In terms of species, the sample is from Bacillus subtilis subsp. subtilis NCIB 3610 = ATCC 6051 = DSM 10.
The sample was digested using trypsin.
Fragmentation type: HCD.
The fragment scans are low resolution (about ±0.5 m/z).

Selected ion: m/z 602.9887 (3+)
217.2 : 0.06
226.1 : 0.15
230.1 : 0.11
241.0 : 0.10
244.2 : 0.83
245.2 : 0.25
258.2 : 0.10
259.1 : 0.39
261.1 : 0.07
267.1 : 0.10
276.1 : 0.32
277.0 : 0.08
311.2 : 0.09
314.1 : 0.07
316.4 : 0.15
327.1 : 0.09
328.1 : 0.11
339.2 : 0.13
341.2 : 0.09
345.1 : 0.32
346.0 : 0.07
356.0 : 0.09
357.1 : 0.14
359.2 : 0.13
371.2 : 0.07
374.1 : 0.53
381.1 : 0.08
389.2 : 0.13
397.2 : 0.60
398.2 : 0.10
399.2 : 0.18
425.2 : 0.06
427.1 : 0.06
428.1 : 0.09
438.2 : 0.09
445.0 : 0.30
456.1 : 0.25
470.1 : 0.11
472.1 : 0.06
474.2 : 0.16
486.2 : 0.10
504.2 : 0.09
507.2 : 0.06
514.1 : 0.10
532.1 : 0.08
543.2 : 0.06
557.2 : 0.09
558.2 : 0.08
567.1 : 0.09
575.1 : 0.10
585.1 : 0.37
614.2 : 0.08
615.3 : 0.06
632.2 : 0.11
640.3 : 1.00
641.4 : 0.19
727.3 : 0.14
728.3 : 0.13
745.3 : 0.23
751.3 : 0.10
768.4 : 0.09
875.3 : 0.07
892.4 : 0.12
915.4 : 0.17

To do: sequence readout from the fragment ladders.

The precursor m/z of 602.9887 at charge 3+ translates to a neutral mass of 1805.944 Da.

y ions: C-terminus first, starting mass water plus a proton (19.018):
y2 244.2: +225.2 = a gap that fits K/Q + P (order open)
y3 359.2: +115.0 = D
y4 472.1: +112.9 = L/I
y5 543.2: +71.1 = A
y6 640.3: +97.1 = P
y7 768.4: +128.1 = K/Q
y8 915.4: +147.0 = F
From the final y ion to the whole peptide (MH+): 891.6 = unidentified residues

b ladder from the N-terminus, baseline proton = 1.007:
b ion 357.1: +356.1 = unidentified residues
b ion 504.2: +147.1 = F
b ion 632.2: +128.0 = K/Q
b ion 745.3: +113.1 = L/I
b ion 892.4: +147.1 = F

What the steps support is <gap 356.1>F(K/Q)LFF(K/Q)PALD<gap 225.2>; they leave the rest open. I and L are not distinguished.

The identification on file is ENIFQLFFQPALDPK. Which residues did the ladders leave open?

356.1 Da is ENI, whose residues add up to 356.170.
225.2 Da is PK, whose residues add up to 225.148.
Calculated mass 1805.935 Da; observed 1805.944 Da.

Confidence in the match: confident, 99%
Ion assignments:
244.2: y2
359.2: y3
472.1: y4
543.2: y5
640.3: y6
768.4: y7
915.4: y8
357.1: b3
504.2: b4
632.2: b5
745.3: b6
892.4: b7
341.2: y3-H2O
339.2: b3-H2O
486.2: b4-H2O
614.2: b5-H2O
727.3: b6-H2O
875.3: b7-NH3
226.1: y2-H2O or b2-H2O
641.4: y6 M+1